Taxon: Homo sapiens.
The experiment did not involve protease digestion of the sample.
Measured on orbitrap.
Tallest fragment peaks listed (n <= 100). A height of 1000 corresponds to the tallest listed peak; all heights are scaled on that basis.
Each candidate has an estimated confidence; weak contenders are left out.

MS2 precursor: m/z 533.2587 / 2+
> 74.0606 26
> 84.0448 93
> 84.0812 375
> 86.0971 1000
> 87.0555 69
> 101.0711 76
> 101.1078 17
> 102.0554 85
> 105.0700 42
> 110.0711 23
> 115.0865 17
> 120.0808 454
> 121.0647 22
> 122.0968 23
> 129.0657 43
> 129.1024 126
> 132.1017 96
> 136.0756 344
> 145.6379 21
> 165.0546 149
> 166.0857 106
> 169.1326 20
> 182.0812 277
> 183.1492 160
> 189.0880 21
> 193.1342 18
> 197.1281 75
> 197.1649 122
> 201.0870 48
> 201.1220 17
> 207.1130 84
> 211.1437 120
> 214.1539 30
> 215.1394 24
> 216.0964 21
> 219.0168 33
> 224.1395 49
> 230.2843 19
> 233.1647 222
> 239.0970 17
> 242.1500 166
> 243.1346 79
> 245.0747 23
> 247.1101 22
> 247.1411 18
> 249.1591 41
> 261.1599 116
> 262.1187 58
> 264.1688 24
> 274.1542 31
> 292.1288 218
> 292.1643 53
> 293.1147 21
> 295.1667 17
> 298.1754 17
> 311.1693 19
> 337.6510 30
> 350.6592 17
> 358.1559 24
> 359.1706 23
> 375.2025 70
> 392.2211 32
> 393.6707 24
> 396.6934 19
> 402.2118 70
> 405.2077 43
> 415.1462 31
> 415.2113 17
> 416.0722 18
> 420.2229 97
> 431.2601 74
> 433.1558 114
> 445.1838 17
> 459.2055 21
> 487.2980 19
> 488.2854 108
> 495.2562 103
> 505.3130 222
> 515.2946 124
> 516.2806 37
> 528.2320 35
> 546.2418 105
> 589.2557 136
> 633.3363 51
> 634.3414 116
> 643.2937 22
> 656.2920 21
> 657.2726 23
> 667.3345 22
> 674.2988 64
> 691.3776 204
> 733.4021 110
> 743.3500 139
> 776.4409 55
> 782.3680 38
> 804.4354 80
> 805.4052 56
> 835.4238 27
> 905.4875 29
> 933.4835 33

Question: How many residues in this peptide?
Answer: 9 residues long.

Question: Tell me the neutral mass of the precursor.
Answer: 1064.503 Da = 2 × (m/z − 1.00728).

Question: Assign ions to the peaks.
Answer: y1 +Y (182.0812) | y2 +L (295.1667) | y3 +P (392.2211) | b2 +TS (189.0880) | b4 +DE (433.1558) | b5 +I (546.2418) | b6 +Q (674.2988) | b4-H2O (415.1462) | b5-H2O (528.2320) | b6-H2O (656.2920) | b6-NH3 (657.2726) | a1 (74.0606) | E-H2O immonium (84.0448) | L/I immonium (86.0971) | Q immonium (101.0711) | E immonium (102.0554) | Y immonium (136.0756)

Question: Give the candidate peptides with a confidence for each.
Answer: TSDEIQPLY
Probability: 99%
Other contenders: none close